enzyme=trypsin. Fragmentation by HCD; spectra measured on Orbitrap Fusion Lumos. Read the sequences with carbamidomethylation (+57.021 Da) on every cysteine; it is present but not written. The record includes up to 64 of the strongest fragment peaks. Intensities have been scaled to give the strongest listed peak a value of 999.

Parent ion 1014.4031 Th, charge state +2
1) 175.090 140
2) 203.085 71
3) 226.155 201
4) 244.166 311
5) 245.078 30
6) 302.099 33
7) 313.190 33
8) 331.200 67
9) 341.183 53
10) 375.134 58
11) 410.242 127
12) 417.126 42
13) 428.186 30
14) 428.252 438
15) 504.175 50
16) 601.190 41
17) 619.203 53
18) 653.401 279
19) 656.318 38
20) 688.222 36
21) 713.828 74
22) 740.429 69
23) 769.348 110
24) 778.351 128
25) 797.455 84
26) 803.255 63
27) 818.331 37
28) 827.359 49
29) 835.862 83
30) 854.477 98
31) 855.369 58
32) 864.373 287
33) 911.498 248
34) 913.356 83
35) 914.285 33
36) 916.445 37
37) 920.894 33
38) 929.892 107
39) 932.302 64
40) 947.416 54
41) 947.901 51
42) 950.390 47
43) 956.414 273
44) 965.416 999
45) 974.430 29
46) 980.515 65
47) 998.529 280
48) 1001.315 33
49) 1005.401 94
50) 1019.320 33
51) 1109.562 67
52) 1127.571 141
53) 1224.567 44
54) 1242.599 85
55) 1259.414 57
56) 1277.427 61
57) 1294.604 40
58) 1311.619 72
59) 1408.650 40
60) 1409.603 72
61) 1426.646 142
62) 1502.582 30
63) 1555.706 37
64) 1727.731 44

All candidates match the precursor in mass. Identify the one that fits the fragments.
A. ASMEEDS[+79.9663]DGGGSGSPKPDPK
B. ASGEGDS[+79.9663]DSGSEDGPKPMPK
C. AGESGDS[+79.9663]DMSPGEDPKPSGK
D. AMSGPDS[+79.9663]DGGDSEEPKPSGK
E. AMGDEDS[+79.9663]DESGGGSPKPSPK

Answer: E
Matched ions (b and y): 1 for A, 1 for B, 0 for C, 2 for D and 17 for E.

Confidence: 0.99
Matched peaks:
965.416	prec-98^2
428.252	y4
244.166	y2
864.373	y18-98^2
998.529	y11
653.401	y6
911.498	y10
226.155	y2-18
1426.646	y15-98
1127.571	y12
175.090	a2
778.351	y16-98^2
410.242	y4-18
929.892	y19-98^2
854.477	y9
1005.401	prec-18^2
1242.599	y13
797.455	y8
835.862	y17-98^2
913.356	y18^2
713.828	y15-98^2
1311.619	y14-98
1409.603	y14
203.085	b2
740.429	y7
331.200	y3
1109.562	y12-18
980.515	y11-18
932.302	b9-98
803.255	b8-98
1277.427	b14-98
375.134	b4
619.203	b6
504.175	b5
1727.731	y18-98
417.126	internal GDED
601.190	b6-18
656.318	y14-98^2
1555.706	y16-98
818.331	y16-18^2
688.222	b7-98
1019.320	b10-98
313.190	y3-18
302.099	internal GDE
245.078	internal DE
1502.582	b16-98